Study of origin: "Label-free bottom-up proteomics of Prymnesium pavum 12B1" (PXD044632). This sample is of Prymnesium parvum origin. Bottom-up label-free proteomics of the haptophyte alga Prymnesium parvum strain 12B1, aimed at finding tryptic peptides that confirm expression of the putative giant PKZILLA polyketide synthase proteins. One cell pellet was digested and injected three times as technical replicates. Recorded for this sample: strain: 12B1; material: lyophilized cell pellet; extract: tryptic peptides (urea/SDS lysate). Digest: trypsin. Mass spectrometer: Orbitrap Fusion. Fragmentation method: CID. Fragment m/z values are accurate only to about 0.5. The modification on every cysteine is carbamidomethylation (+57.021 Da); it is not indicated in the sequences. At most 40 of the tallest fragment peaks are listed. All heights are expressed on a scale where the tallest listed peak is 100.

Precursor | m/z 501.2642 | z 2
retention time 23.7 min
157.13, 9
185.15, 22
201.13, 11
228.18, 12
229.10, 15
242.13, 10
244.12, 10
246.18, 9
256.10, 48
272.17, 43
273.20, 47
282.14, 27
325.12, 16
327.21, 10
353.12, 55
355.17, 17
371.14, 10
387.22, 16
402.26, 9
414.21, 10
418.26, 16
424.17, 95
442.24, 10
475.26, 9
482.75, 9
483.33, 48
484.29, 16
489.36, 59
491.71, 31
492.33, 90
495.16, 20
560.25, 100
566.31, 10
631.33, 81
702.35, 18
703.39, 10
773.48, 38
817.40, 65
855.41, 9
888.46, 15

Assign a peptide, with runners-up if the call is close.
1) EVAAAAAEAAK - 99%

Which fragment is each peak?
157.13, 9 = ?
185.15, 22 = ?
201.13, 11 = a2 or y2-17
228.18, 12 = ?
229.10, 15 = b2
242.13, 10 = ?
244.12, 10 = ?
246.18, 9 = ?
256.10, 48 = ?
272.17, 43 = a3
273.20, 47 = ?
282.14, 27 = b3-18
325.12, 16 = ?
327.21, 10 = ?
353.12, 55 = b4-18
355.17, 17 = ?
371.14, 10 = b4
387.22, 16 = y9^2+
402.26, 9 = ?
414.21, 10 = a5
418.26, 16 = y4
424.17, 95 = b5-18
442.24, 10 = b5
475.26, 9 = ?
482.75, 9 = ?
483.33, 48 = ?
484.29, 16 = ?
489.36, 59 = y5
491.71, 31 = ?
492.33, 90 = precursor-18^2+
495.16, 20 = b6-18
560.25, 100 = y6
566.31, 10 = b7-18
631.33, 81 = y7
702.35, 18 = y8
703.39, 10 = y8 M+1
773.48, 38 = y9
817.40, 65 = ?
855.41, 9 = b10
888.46, 15 = ?

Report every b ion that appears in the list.
b2, b4, b5 and b10.

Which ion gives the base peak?
m/z: 560.25 | Ion: y6 | Description: the last 6 residues (AAEAAK), charge 1+

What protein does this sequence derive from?
Methyl-accepting transducer domain-containing protein (AB1Y20_018746, A0AB34JTC4), residues 481 to 491.